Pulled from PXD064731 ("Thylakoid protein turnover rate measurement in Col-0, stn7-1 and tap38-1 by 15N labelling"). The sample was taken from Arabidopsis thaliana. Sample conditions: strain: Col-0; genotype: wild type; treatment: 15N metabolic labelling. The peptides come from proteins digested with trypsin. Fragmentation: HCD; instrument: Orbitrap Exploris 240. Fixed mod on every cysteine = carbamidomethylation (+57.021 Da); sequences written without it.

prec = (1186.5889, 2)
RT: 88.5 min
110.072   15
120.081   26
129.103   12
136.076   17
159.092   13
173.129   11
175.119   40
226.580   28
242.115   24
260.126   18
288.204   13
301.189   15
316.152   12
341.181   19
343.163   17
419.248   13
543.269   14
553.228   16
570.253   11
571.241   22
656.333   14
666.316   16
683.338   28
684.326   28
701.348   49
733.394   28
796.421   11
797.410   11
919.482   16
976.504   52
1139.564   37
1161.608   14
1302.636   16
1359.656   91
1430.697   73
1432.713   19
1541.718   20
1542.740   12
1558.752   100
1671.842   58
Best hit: SATVDNLIQAGYYGWSNLMLR
Confidence: 0.99
Modifications: none
Mass error: +0.1 ppm
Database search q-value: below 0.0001
Protein's organism: Arabidopsis thaliana
Ion assignments: y1 = 175.119 | y2 = 288.204 | y3 = 419.248 | y6 = 733.394 | y7 = 919.482 | y8 = 976.504 | y9 = 1139.564 | y10 = 1302.636 | y11 = 1359.656 | y12 = 1430.697 | y13 = 1558.752 | y14 = 1671.842 | b3 = 260.126 | b7 = 701.348 | y13-NH3 = 1541.718 | b3-H2O = 242.115 | b4-H2O = 341.181 | b6-H2O = 570.253 | b6-NH3 = 571.241 | b7-H2O = 683.338 | b7-NH3 = 684.326 | b8-H2O = 796.421 | b8-NH3 = 797.410 | int. TVD = 316.152 | int. DNL = 343.163 | Imm-Y = 136.076 | Imm-W = 159.092